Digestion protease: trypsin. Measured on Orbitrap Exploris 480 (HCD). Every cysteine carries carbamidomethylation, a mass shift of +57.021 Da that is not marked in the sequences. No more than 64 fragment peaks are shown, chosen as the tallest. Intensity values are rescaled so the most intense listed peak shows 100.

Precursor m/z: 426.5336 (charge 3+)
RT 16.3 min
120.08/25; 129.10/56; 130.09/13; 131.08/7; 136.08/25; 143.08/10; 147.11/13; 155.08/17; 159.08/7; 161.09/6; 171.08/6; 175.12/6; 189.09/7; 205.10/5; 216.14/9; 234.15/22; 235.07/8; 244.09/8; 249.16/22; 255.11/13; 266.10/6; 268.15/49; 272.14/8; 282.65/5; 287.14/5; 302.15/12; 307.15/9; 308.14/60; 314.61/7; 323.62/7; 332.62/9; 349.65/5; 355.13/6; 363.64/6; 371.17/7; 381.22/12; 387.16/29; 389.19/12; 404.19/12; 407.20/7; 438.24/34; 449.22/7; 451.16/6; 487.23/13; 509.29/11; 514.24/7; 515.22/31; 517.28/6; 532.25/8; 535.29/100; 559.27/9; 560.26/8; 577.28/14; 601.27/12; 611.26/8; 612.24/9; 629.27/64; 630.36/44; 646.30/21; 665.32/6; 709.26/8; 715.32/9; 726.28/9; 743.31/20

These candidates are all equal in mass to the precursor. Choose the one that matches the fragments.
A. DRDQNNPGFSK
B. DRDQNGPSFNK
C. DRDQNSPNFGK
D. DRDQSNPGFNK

Option A, DRDQNNPGFSK.

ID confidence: high, 99%
Labelled peaks:
120.08 → imm. F
129.10 → y1-H2O
130.09 → y1-NH3
147.11 → y1
155.08 → internal PG
205.10 → internal GF
216.14 → y2-H2O
234.15 → y2
244.09 → internal DQ
255.11 → b2-NH3
268.15 → y5(2+)
272.14 → b2
302.15 → internal PGF
363.64 → b6-NH3(2+)
381.22 → y3
387.16 → b3
389.19 → internal PGFS
438.24 → y4
487.23 → a4
514.24 → internal RDQN
515.22 → b4
517.28 → y5-H2O
535.29 → y5
601.27 → a5
611.26 → b5-H2O
612.24 → b5-NH3
629.27 → b5
715.32 → a6
726.28 → b6-NH3
743.31 → b6